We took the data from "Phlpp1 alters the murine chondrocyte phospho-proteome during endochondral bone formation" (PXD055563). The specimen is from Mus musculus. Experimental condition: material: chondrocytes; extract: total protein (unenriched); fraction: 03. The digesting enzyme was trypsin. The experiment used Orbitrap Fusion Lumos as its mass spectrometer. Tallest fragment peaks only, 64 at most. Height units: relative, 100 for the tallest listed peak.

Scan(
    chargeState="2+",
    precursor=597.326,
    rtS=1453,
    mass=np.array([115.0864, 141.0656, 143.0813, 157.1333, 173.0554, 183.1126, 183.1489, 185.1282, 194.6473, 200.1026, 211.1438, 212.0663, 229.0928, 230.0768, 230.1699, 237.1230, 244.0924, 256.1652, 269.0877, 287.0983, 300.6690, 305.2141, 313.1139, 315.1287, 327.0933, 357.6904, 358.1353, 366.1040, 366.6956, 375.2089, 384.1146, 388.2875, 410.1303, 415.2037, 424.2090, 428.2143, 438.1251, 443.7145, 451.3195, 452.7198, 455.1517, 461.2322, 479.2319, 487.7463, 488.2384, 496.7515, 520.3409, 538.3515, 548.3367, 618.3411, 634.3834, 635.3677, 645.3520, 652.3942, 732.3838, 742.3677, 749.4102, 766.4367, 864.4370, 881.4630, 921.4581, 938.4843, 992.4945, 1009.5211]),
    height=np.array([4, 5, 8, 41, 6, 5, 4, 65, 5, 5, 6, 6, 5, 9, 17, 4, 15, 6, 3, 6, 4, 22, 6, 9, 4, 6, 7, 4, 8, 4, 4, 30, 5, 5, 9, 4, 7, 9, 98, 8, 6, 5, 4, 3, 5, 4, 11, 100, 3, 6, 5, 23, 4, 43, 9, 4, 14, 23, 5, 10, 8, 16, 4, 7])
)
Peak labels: y1 +K[TMTpro] (451.3195) | y2 +S (538.3515) | y3 +N (652.3942) | y4 +N (766.4367) | y5 +D (881.4630) | y6 +G (938.4843) | y7 +A (1009.5211) | b2 +LA (185.1282) | b3 +A (256.1652) | b5 +GD (428.2143) | y2-H2O (520.3409) | y3-H2O (634.3834) | y3-NH3 (635.3677) | y4-NH3 (749.4102) | y4-NH3²⁺ (375.2089) | y5-NH3 (864.4370) | y6-NH3 (921.4581) | y6-NH3²⁺ (461.2322) | y7-NH3 (992.4945) | y7-NH3²⁺ (496.7515) | a2 (157.1333) | internal AA-CO (115.0864) | internal AA (143.0813) | internal GD (173.0554) | internal AAG (200.1026) | internal NN (229.0928) | internal DN (230.0768) | internal AGD (244.0924) | internal GDN (287.0983) | internal AAGD (315.1287) | internal AGDN (358.1353) | whole tag (305.2141)
Suggested sequence: LAAGDNNSK[TMTpro]
Estimated probability: 99%
Runners-up: none in contention
PTMs: a TMTpro tag on K9 | Calculated monoisotopic mass: 1192.6373 Da | Intensity explained: 74% | Bonds covered: 7 of 8 | Source protein: Ras GTPase-activating-like protein IQGAP1 (Iqgap1, Q9JKF1) | Location: 676-684 | Species: Mus musculus | Stretches of unproven order: L1-A2